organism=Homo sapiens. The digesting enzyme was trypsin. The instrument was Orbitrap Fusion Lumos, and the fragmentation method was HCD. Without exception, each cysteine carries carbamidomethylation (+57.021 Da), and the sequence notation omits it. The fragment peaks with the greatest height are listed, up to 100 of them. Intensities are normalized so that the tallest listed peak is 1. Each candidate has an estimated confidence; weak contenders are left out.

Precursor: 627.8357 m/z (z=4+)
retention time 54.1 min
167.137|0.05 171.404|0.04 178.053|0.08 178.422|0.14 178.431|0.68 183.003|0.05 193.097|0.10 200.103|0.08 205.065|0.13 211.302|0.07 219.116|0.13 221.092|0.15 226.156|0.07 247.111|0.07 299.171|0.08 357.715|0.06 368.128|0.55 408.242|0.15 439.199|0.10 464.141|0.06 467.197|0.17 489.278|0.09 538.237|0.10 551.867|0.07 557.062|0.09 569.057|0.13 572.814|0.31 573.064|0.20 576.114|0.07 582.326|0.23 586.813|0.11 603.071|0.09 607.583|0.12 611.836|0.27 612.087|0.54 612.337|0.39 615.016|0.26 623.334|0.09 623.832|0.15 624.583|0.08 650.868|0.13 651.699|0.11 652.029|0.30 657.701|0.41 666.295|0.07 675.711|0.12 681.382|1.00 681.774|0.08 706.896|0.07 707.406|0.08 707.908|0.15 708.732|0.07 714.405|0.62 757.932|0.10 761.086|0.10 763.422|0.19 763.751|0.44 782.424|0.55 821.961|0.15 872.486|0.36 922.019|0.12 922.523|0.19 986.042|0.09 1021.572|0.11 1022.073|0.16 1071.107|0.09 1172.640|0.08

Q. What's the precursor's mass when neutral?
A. From (m/z − 1.00728) × 4 we get 2507.314 Da.

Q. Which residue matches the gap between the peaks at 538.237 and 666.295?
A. The spacing comes out at 128.058. That corresponds to glutamine (Q), residue mass 128.059.

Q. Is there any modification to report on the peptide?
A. Affirmative: oxidation on M3.

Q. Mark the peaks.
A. 489.278: y(4)+; 357.715: y(6)++ +PK; 408.242: y(7)++ +T; 1172.640: y(10)+ +LED; 586.813: y(10)++; 650.868: y(11)++ +K; 707.406: y(12)++ +L; 757.932: y(13)++ +T; 821.961: y(14)++ +Q; 872.486: y(15)++ +T; 922.019: y(16)++ +V; 615.016: y(16)+++; 986.042: y(17)++ +Q; 657.701: y(17)+++; 1021.572: y(18)++ +A; 681.382: y(18)+++; 1071.107: y(19)++ +V; 714.405: y(19)+++; 763.422: y(20)+++ +M(ox); 572.814: y(20)++++; 782.424: y(21)+++ +G; 221.092: b(2)+ +YG; 368.128: b(3)+ +M(ox); 467.197: b(4)+ +V; 538.237: b(5)+ +A; 666.295: b(6)+ +Q; 193.097: a(2)+; 439.199: a(4)+; 611.836: precursor-CH4SO++++; 623.334: precursor-H2O++++; 200.103: internal-AQ; 205.065: internal-GM(ox); 219.116: internal-M(ox)V-CO; 226.156: internal-PK; 247.111: internal-M(ox)V; 299.171: internal-VAQ; 573.064: y(20)++++ isotope; 612.087: precursor-CH4SO++++ isotope; 612.337: precursor-CH4SO++++ 2nd isotope; 763.751: y(20)+++ isotope; 922.523: y(16)++ isotope; 1022.073: y(18)++ isotope

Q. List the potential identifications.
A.
1. YGM(ox)VAQVTQTLKLEDTPKINSR (0.99)